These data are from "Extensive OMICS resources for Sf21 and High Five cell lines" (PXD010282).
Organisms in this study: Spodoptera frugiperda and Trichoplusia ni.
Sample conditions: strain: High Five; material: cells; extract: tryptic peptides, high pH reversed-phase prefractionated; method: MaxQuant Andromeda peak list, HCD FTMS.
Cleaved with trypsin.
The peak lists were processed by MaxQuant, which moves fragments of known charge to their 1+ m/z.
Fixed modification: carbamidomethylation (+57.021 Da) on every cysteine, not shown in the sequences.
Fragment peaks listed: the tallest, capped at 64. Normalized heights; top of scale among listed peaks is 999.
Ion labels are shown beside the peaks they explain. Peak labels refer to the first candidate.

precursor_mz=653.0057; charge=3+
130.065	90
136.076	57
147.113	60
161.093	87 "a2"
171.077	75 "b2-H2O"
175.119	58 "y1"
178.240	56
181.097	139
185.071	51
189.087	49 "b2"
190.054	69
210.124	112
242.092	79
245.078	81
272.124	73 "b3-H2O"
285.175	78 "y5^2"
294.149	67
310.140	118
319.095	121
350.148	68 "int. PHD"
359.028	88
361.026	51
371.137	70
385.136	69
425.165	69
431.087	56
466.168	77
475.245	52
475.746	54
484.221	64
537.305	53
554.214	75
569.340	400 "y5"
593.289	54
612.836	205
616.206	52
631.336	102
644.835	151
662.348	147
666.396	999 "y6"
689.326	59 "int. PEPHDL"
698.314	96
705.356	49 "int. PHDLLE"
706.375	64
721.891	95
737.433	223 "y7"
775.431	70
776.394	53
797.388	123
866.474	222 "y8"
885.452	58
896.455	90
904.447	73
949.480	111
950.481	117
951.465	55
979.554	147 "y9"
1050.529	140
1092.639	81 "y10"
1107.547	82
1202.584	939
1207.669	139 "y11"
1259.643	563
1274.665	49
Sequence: TSTPEPHDLLEAPPLSPR (high, 99%)
Mods: none | Cleavages seen: 9 of 17 | Protein match: Nascent polypeptide-associated complex subunit alpha, muscle-specific form (LOC113493706, A0A7E5VGX9) | Residues: 234-251 | Stretches of unproven order: T1-S2, T3-H7, P14-P17